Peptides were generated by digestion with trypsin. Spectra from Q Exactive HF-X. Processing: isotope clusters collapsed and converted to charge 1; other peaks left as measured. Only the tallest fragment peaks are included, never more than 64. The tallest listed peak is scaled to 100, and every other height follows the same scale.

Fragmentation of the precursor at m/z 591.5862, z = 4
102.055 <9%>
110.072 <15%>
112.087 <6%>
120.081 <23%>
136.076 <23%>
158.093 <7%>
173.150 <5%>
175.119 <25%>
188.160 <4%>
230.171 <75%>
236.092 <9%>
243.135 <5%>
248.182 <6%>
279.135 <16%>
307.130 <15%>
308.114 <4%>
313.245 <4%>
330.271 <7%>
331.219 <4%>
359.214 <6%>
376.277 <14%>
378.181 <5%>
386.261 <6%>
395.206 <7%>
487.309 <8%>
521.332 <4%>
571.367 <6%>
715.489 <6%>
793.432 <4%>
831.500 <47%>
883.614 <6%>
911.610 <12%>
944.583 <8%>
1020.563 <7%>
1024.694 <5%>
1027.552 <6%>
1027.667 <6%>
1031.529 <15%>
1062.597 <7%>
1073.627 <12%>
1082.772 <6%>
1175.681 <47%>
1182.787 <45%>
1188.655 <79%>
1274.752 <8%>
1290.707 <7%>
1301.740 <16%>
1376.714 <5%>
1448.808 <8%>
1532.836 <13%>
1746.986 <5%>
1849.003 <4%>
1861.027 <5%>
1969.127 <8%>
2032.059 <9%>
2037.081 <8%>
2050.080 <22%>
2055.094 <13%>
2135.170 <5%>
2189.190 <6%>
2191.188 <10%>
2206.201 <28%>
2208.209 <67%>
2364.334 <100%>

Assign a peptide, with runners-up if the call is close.
[TMT6plex]-EK[TMT6plex]DLEDLFYK[TMT6plex]YGR, probability 99%

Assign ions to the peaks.
1188.655	b_6+
230.171	tag ion
831.500	b_3+
1175.681	y_7+
175.119	y_1+
120.081	imm(F)
136.076	imm(Y)
1301.740	b_7+
1532.836	y_10+
1073.627	b_5+
102.055	imm(E)
1448.808	b_8+
1969.127	b_10+
944.583	b_4+
1062.597	y_6+
1290.707	y_8+
158.093	y_1-NH3+
395.206	y_3+
359.214	b_1+
112.087	imm(R-NH3)
378.181	y_3-NH3+
331.219	a_1+

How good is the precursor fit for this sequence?
The deviation from the calculated m/z of 591.5858 is +0.7 ppm.

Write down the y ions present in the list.
y1, y3, y6, y7, y8 and y10.